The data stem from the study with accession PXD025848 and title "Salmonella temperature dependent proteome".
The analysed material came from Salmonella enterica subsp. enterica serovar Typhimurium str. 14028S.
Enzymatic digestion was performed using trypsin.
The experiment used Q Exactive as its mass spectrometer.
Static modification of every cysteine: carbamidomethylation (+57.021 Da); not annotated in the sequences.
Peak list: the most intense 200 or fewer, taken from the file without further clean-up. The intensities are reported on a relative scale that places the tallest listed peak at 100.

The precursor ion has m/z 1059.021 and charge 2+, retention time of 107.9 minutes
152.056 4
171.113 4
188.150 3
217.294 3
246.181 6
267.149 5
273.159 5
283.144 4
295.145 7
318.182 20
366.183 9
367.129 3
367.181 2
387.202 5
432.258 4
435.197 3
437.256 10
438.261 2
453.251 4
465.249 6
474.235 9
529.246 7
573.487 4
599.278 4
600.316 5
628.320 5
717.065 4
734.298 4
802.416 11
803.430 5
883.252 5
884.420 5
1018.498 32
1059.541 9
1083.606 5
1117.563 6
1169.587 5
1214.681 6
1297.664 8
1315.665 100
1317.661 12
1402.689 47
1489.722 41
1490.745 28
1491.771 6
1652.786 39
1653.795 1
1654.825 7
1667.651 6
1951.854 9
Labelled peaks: 246.18 (y2), 432.26 (y3), 802.42 (y6), 1018.50 (y8), 1117.56 (y9), 1315.67 (y11), 1402.69 (y12), 1489.72 (y13), 1652.79 (y14), 171.11 (b2), 318.18 (b3), 465.25 (b4), 628.32 (b5), 1297.66 (y11-H2O), 437.26 (a4), 600.32 (a5), 267.15 (internal-FF-CO), 295.15 (internal-FF), 366.18 (internal-AFF), 529.25 (internal-AFFY), 438.26 (a4 iso1), 1653.80 (y14 iso1)
Peptide: VAFFYSSPTVTDQNQWVK (very high)
Calculated mass: 2116.0266 Da; Matched intensity: 69%; Cleavages seen: 11 of 17; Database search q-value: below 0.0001; Measured neutral mass: 2116.027 Da; Stretches of unproven order: V1-A2, P8-T9, T11-D12, Q13-Q15, V17-K18